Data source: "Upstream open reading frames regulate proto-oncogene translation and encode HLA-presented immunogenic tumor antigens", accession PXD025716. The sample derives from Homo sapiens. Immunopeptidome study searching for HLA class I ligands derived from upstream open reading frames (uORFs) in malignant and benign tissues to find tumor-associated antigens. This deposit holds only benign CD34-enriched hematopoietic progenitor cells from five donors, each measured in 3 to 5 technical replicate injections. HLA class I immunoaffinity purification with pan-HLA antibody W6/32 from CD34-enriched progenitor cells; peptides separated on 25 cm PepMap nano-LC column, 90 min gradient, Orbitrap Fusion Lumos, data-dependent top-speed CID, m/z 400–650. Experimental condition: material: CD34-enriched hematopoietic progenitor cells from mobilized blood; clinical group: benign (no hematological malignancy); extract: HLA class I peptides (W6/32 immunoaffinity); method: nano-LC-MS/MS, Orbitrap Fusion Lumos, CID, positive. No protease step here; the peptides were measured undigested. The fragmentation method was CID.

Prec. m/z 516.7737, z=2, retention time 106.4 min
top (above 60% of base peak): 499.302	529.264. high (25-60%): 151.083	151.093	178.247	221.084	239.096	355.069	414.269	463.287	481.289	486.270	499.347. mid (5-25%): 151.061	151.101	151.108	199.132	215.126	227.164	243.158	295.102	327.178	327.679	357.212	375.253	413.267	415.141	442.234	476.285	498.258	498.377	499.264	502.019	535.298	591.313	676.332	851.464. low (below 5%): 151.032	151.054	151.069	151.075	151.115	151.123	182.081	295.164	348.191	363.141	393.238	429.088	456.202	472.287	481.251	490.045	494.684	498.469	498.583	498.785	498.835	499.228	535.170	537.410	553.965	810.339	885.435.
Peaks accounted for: y1 +Y at 182.081; y2 +L at 295.164; y3 +F at 442.234; y4 +S at 529.264; y5 +F at 676.332; b4 at 357.212; b6 +FS at 591.313; b8 +FL at 851.464; b5-H2O at 486.270; int LFS at 348.191
Peptide candidates:
1) ATALFSFLY [99%]
Modifications: none
Formula: C52H73N9O13
Calculated mass: 1031.5328 Da
Precursor mass error: +0.1 ppm
Bonds covered: 5 of 8
Source protein: E3 ubiquitin-protein ligase HUWE1 (HUWE1, Q7Z6Z7)
Taxon: Homo sapiens